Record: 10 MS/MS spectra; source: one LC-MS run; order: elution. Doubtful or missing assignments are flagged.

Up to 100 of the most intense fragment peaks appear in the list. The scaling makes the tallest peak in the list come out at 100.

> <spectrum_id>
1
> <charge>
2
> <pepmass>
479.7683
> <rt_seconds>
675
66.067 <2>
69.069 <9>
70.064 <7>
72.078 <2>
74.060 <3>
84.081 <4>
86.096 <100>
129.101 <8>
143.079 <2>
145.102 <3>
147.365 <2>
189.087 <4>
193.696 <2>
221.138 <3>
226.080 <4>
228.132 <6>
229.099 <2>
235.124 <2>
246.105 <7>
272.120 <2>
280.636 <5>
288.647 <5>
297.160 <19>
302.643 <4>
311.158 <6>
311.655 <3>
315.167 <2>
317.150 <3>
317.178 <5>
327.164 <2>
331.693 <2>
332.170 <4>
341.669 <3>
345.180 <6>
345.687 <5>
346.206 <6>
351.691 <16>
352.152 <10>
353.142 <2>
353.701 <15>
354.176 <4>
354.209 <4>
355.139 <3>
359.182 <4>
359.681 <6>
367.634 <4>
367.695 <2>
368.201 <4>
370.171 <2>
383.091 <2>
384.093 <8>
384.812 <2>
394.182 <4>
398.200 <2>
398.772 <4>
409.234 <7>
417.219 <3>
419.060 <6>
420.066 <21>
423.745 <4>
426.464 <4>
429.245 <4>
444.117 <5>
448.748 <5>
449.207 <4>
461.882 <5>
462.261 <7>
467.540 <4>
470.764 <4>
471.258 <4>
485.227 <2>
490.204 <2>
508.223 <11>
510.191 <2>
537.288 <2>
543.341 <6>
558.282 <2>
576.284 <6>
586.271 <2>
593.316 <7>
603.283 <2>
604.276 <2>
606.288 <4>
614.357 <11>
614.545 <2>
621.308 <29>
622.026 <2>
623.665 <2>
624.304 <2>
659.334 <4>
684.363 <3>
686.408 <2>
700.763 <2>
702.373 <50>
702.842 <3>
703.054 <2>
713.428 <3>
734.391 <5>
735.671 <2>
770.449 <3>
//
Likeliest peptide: TSGVAPTLGR
Assignment confidence: 80%
Peak annotations: 70.064 [imm. P], 72.078 [imm. V], 74.060 [a1], 86.096 [imm. L/I], 189.087 [b2], 228.132 [int. GVA], 246.105 [b3], 315.167 [int. SGVA], 327.164 [b4-H2O], 345.180 [b4], 398.200 [b5-H2O], 429.245 [y9^2+], 470.764 [precursor-H2O^2+], 471.258 [precursor-NH3^2+], 614.357 [y6], 713.428 [y7], 770.449 [y8]
Probable co-eluting peptide: GAHQNIIPASTGAAK, charge 3, m/z 479.26; its peaks: 346.206 [y4], 394.182 [b4], 508.223 [b5], 621.308 [b6], 702.373 [y8], 734.391 [b7]

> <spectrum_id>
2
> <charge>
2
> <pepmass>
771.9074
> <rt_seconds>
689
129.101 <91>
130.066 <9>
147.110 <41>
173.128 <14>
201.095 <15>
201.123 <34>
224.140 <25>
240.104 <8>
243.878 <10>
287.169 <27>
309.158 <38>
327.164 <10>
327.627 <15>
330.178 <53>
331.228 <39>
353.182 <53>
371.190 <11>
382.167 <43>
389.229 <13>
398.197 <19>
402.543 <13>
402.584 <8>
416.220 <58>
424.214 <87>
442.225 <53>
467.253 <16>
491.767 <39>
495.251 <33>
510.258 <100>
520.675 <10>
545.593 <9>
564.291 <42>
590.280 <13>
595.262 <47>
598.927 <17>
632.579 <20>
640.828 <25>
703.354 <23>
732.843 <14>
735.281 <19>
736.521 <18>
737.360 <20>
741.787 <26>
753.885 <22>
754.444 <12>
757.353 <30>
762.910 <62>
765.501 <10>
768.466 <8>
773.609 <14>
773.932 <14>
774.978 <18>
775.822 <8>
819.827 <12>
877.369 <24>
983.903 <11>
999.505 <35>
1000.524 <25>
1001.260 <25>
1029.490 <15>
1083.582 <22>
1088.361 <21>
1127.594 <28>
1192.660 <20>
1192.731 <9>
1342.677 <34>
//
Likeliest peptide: SLGSAKPAQLEENAK
Assignment confidence: 90%
Peak annotations: 129.101 [y1-H2O], 147.110 [y1], 173.128 [a2], 201.123 [b2], 287.169 [int. SAK], 327.164 [b4-H2O], 353.182 [int. QLE-H2O], 371.190 [int. QLE], 398.197 [b5-H2O], 416.220 [b5], 442.225 [int. AQLE], 590.280 [y5], 703.354 [y6], 762.910 [precursor-H2O^2+], 999.505 [y9], 1127.594 [y10], 1342.677 [y13]

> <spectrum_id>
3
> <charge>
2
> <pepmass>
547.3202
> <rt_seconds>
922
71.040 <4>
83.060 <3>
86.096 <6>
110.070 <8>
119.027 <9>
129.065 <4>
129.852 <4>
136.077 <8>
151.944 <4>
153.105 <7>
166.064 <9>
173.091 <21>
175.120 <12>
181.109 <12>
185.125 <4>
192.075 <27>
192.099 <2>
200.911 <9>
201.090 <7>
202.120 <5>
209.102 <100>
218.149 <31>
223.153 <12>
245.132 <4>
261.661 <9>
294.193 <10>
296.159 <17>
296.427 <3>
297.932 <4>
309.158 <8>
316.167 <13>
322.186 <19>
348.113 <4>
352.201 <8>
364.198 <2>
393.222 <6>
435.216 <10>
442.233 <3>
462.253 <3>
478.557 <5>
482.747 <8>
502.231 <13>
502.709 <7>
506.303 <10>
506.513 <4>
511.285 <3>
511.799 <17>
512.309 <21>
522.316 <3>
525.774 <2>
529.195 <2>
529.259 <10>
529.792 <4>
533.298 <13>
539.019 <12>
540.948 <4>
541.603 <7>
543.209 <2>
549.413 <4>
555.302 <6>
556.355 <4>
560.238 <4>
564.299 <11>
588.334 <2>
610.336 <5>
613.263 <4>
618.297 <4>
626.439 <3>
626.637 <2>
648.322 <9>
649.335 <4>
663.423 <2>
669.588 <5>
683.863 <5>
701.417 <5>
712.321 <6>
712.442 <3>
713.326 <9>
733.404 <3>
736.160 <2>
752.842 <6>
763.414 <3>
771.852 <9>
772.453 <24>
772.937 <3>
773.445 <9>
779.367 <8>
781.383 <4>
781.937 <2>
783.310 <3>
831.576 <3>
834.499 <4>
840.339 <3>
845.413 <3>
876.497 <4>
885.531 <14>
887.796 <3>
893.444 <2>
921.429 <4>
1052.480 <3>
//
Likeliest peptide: AHIALEQIAK
Assignment confidence: 99%
Peak annotations: 86.096 [imm. L/I], 110.070 [imm. H], 181.109 [a2], 209.102 [b2], 218.149 [y2], 294.193 [a3], 322.186 [b3], 393.222 [b4], 506.303 [b5], 511.799 [y9^2+], 588.334 [y5], 701.417 [y6], 763.414 [b7], 772.453 [y7], 876.497 [b8], 885.531 [y8]

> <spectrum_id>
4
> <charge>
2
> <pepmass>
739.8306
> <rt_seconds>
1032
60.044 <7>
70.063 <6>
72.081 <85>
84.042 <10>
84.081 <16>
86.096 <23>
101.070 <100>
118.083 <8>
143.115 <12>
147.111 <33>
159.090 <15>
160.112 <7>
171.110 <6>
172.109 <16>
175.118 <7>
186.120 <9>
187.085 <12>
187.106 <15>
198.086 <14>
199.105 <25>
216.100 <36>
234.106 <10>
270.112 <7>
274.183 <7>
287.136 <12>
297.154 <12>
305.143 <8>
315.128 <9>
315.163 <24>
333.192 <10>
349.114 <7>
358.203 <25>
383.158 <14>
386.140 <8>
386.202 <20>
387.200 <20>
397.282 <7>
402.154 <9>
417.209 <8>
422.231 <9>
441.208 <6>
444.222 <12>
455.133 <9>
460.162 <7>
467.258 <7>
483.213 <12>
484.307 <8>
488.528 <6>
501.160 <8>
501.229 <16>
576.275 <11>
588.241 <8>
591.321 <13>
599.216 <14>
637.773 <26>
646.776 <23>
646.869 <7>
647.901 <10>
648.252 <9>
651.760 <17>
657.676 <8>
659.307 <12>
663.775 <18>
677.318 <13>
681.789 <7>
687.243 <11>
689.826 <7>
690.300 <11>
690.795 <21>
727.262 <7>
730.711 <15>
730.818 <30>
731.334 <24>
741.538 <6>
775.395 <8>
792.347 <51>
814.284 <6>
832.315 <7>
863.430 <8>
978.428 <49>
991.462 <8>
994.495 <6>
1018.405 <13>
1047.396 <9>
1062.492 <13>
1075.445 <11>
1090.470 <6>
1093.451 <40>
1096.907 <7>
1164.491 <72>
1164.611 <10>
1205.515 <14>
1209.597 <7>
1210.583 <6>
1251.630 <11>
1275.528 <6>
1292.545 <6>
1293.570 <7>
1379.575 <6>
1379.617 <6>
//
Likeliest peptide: VSQADWDTDQWK
Assignment confidence: 99%
Peak annotations: 60.044 [imm. S], 72.081 [imm. V], 84.081 [imm. K-NH3], 101.070 [imm. Q], 147.111 [y1], 159.090 [imm. W], 187.106 [b2], 287.136 [int. SQA], 297.154 [b3-H2O], 315.128 [int. QAD], 315.163 [b3], 333.192 [y2], 386.202 [b4], 444.222 [y3-NH3], 460.162 [int. DTDQ], 483.213 [b5-H2O], 501.229 [b5], 576.275 [y4], 637.773 [y10-H2O^2+], 646.776 [y10^2+], 659.307 [y5-H2O], 677.318 [y5], 681.789 [y11-NH3^2+], 690.300 [y11^2+], 730.818 [precursor-H2O^2+], 792.347 [y6], 978.428 [y7], 1018.405 [b9], 1075.445 [y8-H2O], 1093.451 [y8], 1164.491 [y9], 1275.528 [y10-NH3], 1292.545 [y10], 1379.575 [y11]

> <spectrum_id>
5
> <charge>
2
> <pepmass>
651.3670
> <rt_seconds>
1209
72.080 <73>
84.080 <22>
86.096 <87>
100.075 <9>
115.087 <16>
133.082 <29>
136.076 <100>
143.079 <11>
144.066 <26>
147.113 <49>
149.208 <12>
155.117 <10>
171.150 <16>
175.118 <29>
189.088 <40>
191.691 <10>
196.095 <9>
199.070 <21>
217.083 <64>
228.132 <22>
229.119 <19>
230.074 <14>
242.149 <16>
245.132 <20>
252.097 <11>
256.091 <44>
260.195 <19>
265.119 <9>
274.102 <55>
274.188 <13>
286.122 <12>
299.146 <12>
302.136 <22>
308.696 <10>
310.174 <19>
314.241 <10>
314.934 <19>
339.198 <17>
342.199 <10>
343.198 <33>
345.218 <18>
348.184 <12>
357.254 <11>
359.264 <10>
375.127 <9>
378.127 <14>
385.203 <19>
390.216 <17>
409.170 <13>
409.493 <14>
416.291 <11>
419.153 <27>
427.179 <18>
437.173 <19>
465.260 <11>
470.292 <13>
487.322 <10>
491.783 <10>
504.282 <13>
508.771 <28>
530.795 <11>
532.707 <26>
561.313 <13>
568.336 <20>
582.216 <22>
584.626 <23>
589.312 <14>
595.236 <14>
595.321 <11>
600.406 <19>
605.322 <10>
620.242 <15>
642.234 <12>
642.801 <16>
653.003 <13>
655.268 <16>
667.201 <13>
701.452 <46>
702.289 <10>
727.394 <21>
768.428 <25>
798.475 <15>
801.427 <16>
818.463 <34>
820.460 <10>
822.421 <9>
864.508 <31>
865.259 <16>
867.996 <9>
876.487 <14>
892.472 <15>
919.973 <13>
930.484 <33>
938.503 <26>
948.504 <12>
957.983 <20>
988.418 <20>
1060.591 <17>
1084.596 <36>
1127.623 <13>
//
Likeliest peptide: AAVLEAMTALRR
Assignment confidence: 90%
Peak annotations: 72.080 [imm. V], 86.096 [imm. L/I], 115.087 [a2], 143.079 [b2], 175.118 [y1], 242.149 [b3], 465.260 [y8-H2O^2+], 530.795 [y9^2+], 801.427 [y7-NH3], 818.463 [y7], 930.484 [y8-NH3], 1060.591 [y9], 1127.623 [b11]

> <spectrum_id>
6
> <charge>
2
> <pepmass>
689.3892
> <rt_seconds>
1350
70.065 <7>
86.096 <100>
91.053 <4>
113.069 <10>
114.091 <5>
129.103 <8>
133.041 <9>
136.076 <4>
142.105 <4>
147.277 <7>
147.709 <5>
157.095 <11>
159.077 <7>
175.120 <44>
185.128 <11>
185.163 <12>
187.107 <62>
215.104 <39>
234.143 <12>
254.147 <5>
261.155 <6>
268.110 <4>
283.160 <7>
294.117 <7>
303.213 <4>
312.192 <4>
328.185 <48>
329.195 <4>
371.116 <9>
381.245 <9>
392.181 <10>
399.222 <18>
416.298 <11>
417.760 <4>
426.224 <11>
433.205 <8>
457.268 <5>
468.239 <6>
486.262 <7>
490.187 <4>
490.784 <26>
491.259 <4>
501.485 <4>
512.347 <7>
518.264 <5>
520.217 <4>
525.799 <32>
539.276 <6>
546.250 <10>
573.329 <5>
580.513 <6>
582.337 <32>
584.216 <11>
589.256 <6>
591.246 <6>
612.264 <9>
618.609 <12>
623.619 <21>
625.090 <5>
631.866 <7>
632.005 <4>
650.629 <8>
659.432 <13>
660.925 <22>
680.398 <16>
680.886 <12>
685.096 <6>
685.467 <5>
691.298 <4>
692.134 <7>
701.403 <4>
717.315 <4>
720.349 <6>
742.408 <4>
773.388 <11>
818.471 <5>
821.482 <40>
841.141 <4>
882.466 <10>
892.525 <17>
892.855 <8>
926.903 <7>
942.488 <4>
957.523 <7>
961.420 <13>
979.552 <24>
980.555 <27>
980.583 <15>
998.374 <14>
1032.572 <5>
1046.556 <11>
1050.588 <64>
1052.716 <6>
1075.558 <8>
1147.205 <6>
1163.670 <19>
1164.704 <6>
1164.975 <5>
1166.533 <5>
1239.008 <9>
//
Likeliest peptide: KSDFEIELLKR
Assignment confidence: 90%
Peak annotations: 86.096 [imm. L/I], 175.120 [y1], 303.213 [y2], 416.298 [y3], 512.347 [y4-NH3], 589.256 [b5-H2O], 680.398 [precursor-H2O^2+], 680.886 [precursor-NH3^2+], 720.349 [b6], 1075.558 [b9]

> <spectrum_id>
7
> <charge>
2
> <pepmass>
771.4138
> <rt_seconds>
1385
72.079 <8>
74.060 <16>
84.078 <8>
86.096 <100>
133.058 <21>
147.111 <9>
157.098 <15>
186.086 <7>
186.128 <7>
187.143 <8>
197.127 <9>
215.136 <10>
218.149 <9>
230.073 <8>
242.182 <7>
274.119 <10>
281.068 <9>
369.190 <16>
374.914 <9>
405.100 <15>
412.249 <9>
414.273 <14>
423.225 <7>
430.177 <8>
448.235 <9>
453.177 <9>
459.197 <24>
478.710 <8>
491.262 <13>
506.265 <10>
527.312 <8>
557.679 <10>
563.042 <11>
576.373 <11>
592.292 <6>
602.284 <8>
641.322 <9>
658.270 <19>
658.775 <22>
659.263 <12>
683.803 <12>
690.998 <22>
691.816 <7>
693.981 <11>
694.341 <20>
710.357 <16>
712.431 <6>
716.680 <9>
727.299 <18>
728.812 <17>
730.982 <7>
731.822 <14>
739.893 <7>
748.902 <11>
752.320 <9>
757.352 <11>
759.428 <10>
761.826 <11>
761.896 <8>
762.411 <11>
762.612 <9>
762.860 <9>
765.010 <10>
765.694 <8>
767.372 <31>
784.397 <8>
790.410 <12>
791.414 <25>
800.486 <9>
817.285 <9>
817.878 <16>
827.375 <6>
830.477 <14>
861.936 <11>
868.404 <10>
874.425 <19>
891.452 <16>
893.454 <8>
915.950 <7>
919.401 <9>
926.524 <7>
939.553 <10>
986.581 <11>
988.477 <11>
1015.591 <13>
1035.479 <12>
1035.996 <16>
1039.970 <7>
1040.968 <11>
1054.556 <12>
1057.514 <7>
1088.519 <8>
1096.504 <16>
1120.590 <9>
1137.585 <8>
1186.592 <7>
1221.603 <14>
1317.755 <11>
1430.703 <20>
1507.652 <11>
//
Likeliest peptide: NDGAAVLAAVSNIAQK
Assignment confidence: 90%
Peak annotations: 72.079 [imm. V], 86.096 [imm. L/I], 147.111 [y1], 230.073 [b2], 641.322 [b7], 694.341 [b8-H2O], 759.428 [y7], 762.411 [precursor-H2O^2+], 830.477 [y8]

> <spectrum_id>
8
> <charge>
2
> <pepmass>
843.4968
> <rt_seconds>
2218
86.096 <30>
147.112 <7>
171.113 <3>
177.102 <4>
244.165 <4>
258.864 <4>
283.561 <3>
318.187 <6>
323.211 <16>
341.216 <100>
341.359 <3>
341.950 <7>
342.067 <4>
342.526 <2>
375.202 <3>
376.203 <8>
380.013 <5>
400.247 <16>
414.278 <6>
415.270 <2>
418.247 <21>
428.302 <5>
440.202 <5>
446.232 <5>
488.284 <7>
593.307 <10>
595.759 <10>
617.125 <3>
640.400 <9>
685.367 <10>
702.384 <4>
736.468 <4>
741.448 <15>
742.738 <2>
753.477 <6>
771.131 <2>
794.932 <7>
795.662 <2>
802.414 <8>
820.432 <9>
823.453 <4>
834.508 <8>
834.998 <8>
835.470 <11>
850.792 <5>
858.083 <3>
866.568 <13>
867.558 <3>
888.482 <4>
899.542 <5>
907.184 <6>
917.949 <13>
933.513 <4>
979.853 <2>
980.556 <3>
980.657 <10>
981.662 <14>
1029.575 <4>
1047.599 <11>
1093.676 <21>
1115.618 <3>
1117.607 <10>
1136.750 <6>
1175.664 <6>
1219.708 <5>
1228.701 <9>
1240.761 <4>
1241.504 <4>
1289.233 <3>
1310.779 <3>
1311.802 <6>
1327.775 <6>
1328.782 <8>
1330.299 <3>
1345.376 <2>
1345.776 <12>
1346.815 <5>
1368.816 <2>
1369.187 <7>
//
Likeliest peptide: FGLGAFNLILSLVPPK
Assignment confidence: 99%
Peak annotations: 86.096 [imm. L/I], 147.112 [y1], 171.113 [int. GL], 177.102 [a2], 244.165 [y2], 341.216 [y3], 375.202 [b4], 446.232 [b5], 488.284 [int. FNLI], 593.307 [b6], 640.400 [y6], 736.468 [y7-NH3], 741.448 [y14^2+], 753.477 [y7], 802.414 [b8-H2O], 820.432 [b8], 834.508 [precursor-H2O^2+], 834.998 [precursor-NH3^2+], 866.568 [y8], 933.513 [b9], 1029.575 [b10-NH3], 1093.676 [y10], 1115.618 [b11-H2O], 1228.701 [b12-H2O], 1240.761 [y11], 1311.802 [y12], 1327.775 [b13-H2O], 1328.782 [b13-H2O isotope], 1345.776 [b13], 1368.816 [y13]

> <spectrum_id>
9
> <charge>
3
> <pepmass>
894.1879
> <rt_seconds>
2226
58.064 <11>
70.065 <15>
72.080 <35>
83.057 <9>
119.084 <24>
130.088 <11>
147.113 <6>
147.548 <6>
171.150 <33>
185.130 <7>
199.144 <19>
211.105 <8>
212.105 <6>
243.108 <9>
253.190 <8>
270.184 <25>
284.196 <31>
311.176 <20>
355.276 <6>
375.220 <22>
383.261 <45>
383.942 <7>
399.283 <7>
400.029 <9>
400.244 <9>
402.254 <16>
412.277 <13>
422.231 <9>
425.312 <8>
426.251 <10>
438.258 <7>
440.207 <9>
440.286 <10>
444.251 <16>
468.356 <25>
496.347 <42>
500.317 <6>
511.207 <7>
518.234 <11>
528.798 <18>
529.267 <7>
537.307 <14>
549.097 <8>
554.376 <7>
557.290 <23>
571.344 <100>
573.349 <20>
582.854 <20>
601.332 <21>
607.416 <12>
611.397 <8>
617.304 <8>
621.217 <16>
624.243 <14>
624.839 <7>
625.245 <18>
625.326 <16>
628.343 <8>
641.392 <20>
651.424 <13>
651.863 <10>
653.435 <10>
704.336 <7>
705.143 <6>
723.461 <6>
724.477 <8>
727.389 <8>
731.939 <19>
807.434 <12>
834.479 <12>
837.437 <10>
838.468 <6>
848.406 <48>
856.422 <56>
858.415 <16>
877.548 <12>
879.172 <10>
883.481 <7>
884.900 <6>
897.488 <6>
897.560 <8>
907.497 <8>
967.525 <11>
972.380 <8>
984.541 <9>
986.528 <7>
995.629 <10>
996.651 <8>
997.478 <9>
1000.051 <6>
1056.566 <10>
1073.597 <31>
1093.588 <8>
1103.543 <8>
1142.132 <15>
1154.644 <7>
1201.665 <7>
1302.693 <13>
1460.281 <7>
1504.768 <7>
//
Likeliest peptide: VVALIGVATAVDGLVTQFNQLPVEVK
Assignment confidence: 90%
Peak annotations: 70.065 [imm. P], 72.080 [imm. V], 130.088 [y1-NH3], 147.113 [y1], 171.150 [a2], 199.144 [b2], 270.184 [b3], 284.196 [int. VAL], 375.220 [y3], 383.261 [b4], 468.356 [a5], 496.347 [b5], 518.234 [int. QFNQ], 528.798 [y9-NH3^2+], 537.307 [y9^2+], 571.344 [y5], 601.332 [y10^2+], 651.863 [y11^2+], 877.548 [b10-H2O], 1056.566 [y9-NH3], 1073.597 [y9], 1201.665 [y10], 1302.693 [y11]

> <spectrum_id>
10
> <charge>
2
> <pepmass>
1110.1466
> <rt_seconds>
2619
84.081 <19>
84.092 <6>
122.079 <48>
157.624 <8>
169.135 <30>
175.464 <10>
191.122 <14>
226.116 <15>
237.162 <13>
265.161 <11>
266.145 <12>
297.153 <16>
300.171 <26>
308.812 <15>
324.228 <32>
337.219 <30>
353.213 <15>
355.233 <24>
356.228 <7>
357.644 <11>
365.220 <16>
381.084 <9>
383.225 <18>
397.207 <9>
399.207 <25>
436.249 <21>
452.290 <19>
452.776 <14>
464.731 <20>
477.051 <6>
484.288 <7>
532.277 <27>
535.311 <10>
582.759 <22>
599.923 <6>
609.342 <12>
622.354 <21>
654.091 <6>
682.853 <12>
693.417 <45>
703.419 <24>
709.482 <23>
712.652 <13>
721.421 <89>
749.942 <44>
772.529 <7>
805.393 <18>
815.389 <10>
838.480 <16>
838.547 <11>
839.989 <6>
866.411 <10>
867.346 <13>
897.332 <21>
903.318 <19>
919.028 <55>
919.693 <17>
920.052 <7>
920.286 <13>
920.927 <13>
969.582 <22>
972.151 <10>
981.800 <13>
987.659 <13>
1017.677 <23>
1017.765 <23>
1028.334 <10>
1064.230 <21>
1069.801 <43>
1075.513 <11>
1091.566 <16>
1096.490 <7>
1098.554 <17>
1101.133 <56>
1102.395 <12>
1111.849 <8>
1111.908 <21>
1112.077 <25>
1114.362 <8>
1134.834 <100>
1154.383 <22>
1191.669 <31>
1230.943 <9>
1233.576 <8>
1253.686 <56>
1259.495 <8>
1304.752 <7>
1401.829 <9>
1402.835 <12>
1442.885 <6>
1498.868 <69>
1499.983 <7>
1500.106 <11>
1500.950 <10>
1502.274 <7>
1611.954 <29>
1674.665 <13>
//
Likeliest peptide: VPSVPQLPPLLGMLLAGFTIR
Assignment confidence: 90%
Peak annotations: 169.135 [a2], 266.145 [b3-H2O], 324.228 [int. PLL], 355.233 [a4], 365.220 [b4-H2O], 383.225 [b4], 436.249 [int. PQLP], 622.354 [int. PSVPQL], 703.419 [b7-H2O], 721.421 [b7], 749.942 [y14^2+], 919.028 [y17^2+], 1101.133 [precursor-H2O^2+], 1191.669 [y11], 1304.752 [y12], 1401.829 [y13], 1402.835 [y13 isotope], 1498.868 [y14], 1611.954 [y15]

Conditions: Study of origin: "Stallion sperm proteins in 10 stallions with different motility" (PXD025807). Organism of origin: Equus caballus. Sperm proteins digested with trypsin; peptides separated on an AdvanceBio Peptide Mapping C18 column (65 min acetonitrile gradient) and analysed on an Agilent Q-TOF in positive ESI with auto MS/MS, label-free. Sample details: material: spermatozoa; method: reversed-phase UHPLC, positive ESI, Q-TOF, auto MS/MS, label-free. Enzymatic digestion was performed using trypsin. Ions fragmented via CID.